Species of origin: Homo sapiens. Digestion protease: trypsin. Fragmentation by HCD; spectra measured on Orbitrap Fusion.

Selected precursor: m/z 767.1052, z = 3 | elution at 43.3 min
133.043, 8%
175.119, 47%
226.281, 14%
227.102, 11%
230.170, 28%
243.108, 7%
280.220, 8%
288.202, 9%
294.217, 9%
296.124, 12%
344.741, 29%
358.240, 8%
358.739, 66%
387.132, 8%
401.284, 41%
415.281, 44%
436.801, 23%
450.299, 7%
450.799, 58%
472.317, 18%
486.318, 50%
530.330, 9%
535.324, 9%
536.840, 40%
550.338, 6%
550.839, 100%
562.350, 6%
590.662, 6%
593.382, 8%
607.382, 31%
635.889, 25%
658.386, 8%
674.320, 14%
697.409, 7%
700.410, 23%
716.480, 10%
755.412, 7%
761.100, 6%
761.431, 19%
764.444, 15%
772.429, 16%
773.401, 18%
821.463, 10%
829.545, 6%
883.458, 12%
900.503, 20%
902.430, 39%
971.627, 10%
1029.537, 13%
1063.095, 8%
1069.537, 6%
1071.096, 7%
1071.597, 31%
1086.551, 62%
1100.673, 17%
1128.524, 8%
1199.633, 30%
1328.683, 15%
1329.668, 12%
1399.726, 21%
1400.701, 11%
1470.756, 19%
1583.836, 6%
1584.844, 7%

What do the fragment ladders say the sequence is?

The 3+ precursor ion, m/z 767.1052, has neutral mass 2298.294 Da.

y ions: C-terminus first, starting mass water plus a proton (19.018):
y1 175.119: +156.101 = R
y2 288.202: +113.083 = L/I
y3 401.284: +113.082 = L/I
y4 530.330: +129.046 = E
y5 658.386: +128.056 = Q
y6 772.429: +114.043 = N
y8 1029.537: +257.108 = a gap that fits A + W, or E + Q (order open)
y9 1086.551: +57.014 = G
y10 1199.633: +113.082 = L/I
y11 1328.683: +129.050 = E
y12 1399.726: +71.043 = A
y13 1470.756: +71.030 = A
y14 1583.836: +113.080 = L/I
Remainder from the last y ion to MH+: 715.47 = a gap that fits E + K(+229.16), after taking off the terminal +229.16 (order open)

Beginning at a proton (1.007), read the b ions from the N-terminus:
b2 716.480: +715.473 = a gap that fits E + K(+229.16), after taking off the terminal +229.16 (order open)
b3 829.545: +113.065 = L/I
b5 971.627: +142.082 = possibly A + A
b6 1100.673: +129.046 = E

That gives [gap 715.473]LAAELG[gap 257.108]NQELLR; these steps do not settle the rest. Any L could be I.

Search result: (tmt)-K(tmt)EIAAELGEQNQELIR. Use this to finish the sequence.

Gap 715.473 -> (tmt)-K(tmt)E (715.463)
Gap 257.108 -> EQ (257.101)
Its calculated mass is 2298.295 Da, and the precursor gives 2298.294.

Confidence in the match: 0.99
Annotated peaks:
175.119	y1 +R
288.202	y2 +I
401.284	y3 +L
530.330	y4 +E
658.386	y5 +Q
772.429	y6 +N
1029.537	y8 +EQ
1086.551	y9 +G
1199.633	y10 +L
1328.683	y11 +E
1399.726	y12 +A
1470.756	y13 +A
1583.836	y14 +I
294.217	b1++ +(tmt)-K(tmt)
716.480	b2 +E
358.739	b2++
829.545	b3 +I
415.281	b3++
450.799	b4++ +A
971.627	b5 +A
486.318	b5++
1100.673	b6 +E
550.839	b6++
607.382	b7++ +L
635.889	b8++ +G
700.410	b9++ +E
764.444	b10++ +Q
821.463	b11++ +N
1063.095	b15++
755.412	y6-NH3
883.458	y7-NH3
1069.537	y9-NH3
761.100	precursor-H2O+++
761.431	precursor-NH3+++
243.108	int(QN)
230.170	cleaved tag
1584.844	y14 isotope